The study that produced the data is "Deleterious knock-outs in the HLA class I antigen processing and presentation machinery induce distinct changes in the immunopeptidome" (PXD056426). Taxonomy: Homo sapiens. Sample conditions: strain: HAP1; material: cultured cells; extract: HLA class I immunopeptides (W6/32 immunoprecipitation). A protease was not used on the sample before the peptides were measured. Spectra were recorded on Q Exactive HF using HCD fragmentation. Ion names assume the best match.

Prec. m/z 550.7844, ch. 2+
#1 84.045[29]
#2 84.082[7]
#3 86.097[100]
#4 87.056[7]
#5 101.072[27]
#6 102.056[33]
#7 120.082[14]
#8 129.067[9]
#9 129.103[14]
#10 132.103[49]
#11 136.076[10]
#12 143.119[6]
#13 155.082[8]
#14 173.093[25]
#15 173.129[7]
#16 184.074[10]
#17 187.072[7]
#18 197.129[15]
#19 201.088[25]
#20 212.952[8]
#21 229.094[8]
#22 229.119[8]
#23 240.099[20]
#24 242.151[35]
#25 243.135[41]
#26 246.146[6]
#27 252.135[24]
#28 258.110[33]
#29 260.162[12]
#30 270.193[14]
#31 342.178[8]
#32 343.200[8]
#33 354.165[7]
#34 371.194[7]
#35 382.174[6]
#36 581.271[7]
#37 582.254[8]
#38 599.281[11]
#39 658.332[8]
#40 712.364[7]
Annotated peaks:
132.103 → y1
260.162 → y2
201.088 → b2
258.110 → b3
371.194 → b4
599.281 → b7
712.364 → b8
242.151 → y2-H2O
243.135 → y2-NH3
240.099 → b3-H2O
581.271 → b7-H2O
582.254 → b7-NH3
173.093 → a2
343.200 → a4
187.072 → internal EG
229.094 → internal GGN
342.178 → internal LGGN
84.045 → imm E-H2O
86.097 → imm L/I
87.056 → imm N
101.072 → imm Q
102.056 → imm E
Possible sequences: {"AEGLGGNIEQL": "99%"}
PTMs: none | Chemical formula: C46H77N13O18 | Calculated monoisotopic mass: 1099.5510 Da | Cleavages seen: 7 of 10 | Precursor neutral mass: 1099.554 Da